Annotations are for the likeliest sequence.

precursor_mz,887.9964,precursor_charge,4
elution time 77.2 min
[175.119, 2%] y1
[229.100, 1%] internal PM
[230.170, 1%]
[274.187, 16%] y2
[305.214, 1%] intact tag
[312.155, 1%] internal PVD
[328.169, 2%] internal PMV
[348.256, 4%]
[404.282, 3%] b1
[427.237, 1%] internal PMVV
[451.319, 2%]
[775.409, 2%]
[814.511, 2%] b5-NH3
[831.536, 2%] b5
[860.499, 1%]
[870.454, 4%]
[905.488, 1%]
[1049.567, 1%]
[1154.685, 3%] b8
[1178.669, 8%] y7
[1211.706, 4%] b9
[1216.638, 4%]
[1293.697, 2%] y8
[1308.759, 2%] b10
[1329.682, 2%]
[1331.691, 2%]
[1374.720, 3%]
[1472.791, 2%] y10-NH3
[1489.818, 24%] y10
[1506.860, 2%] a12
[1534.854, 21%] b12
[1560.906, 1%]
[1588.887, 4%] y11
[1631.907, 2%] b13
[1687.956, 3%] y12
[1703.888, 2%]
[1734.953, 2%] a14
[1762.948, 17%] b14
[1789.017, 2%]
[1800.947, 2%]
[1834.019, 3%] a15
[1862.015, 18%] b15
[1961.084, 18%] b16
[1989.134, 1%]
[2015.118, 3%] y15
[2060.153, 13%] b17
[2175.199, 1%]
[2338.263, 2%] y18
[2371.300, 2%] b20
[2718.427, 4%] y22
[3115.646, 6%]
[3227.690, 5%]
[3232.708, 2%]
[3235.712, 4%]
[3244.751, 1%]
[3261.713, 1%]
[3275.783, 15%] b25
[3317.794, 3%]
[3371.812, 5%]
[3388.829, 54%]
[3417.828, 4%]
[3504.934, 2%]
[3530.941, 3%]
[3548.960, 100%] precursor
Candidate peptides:
- [+304.2071]-VGTLRPPEGPPEPMVVVPVDVEK[+304.2071]EDVR - firm
Modified residues: a TMTpro tag on the N-terminus and a TMTpro tag on K23
Molecular formula: C146[13C]14H264N36[15N]4O47S
Error: -0.1 ppm
Matched intensity: 70%
Bond coverage: 15 of 26
Precursor neutral mass: 3547.956 Da
Residues the ladder does not order: G2-R5, P6-E8, P11-E12, P18-V19, V21-D25

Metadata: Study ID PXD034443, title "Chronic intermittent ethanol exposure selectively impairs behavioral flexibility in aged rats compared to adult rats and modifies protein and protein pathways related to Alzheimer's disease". Derived from Rattus norvegicus. The proteins had been digested by trypsin. Spectra from Q Exactive HF.